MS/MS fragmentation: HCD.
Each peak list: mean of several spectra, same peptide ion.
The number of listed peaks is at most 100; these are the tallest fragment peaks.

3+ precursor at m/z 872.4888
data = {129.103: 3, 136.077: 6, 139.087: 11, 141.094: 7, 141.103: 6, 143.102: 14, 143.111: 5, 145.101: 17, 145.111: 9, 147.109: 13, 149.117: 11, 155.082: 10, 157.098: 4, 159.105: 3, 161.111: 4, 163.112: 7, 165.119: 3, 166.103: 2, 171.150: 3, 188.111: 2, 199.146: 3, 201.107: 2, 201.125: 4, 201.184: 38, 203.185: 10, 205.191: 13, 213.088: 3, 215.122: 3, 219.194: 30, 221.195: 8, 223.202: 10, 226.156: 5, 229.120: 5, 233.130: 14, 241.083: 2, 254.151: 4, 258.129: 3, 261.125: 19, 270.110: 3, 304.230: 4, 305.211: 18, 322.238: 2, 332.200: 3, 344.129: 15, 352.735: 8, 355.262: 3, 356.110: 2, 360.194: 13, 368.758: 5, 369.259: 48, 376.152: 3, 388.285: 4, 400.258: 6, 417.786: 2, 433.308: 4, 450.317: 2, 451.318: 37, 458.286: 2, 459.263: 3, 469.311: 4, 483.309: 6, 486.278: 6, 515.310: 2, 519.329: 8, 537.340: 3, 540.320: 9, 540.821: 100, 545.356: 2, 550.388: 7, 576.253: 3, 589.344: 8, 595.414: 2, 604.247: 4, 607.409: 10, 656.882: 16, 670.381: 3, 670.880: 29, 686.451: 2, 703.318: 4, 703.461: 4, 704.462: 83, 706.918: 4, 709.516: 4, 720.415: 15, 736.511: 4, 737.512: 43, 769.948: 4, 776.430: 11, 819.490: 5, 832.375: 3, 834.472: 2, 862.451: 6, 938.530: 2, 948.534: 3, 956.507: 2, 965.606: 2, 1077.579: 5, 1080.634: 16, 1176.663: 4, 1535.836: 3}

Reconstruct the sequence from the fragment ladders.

Precursor: m/z 872.4888; charge: 3+; neutral mass: 2614.445 Da.

The y series is read from the C-terminus and starts from water plus a proton (19.018):
y1 451.318: +432.300 = K(+304.21)
y2 550.388: +99.070 = V
y3 607.409: +57.021 = G
y4 704.462: +97.053 = P
y5 819.490: +115.028 = D
y6 948.534: +129.044 = E
y7 1077.579: +129.045 = E
y? 1535.836: +458.257 = a gap that this step does not resolve
From: last y ion; to: whole peptide (MH+); difference: 1079.62 = a gap that this step does not resolve

b series | from N-terminus | start H+ (1.007):
b1 737.512: +736.505 = K(+304.21) with the terminal +304.21
b3 965.606: +228.094 = tentatively D + L/I, or E + V, or M + P, or N + N, order unknown
b4 1080.634: +115.028 = D

Sequence with mass gaps: [+304.2054]-K[+304.2054][228.094 Da]D[458.257 Da]EEDPGVK[+304.2054].

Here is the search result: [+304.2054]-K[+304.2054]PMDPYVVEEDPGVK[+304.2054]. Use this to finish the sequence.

The gap of 228.094 is PM, calculated 228.093.
The gap of 458.257 is PYVV, calculated 458.253.
Its calculated mass is 2614.444 Da, and the precursor gives 2614.445.

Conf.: very strong
Ions assigned: 540.82 b(4)(2+), 704.46 y(4), 369.26 b(1)(2+), 737.51 b(1), 451.32 y(1), 670.88 b(6)(2+), 261.13 int(PY), 305.21 tag ion, 1080.63 b(4), 720.42 b(7)(2+), 344.13 int(PMD), 233.13 int(PY-28), 360.19 int(PYV), 155.08 int(PG), 607.41 y(3), 589.34 b(5)(2+), 352.74 y(4)(2+), 550.39 y(2), 136.08 imm(Y), 483.31 b(3)(2+), 229.12 int(VE), 1077.58 y(7), 819.49 y(5), 433.31 y(1)-18, 769.95 b(8)(2+), 157.10 int(GV), 254.15 int(PGV), 709.52 a(1), 703.32 int(PMDPYV), 604.25 int(PMDPY), 201.13 int(VE-28), 213.09 int(DP), 459.26 int(PYVV), 948.53 y(6), 376.15 int(DPY), 171.15 int(VV-28), 129.10 int(GV-28), 1535.84 y(11), 270.11 int(DPG), 199.15 int(VV), 417.79 b(2)(2+), 686.45 y(4)-18, 834.47 b(9)(2+), 965.61 b(3), 956.51 b(11)(2+)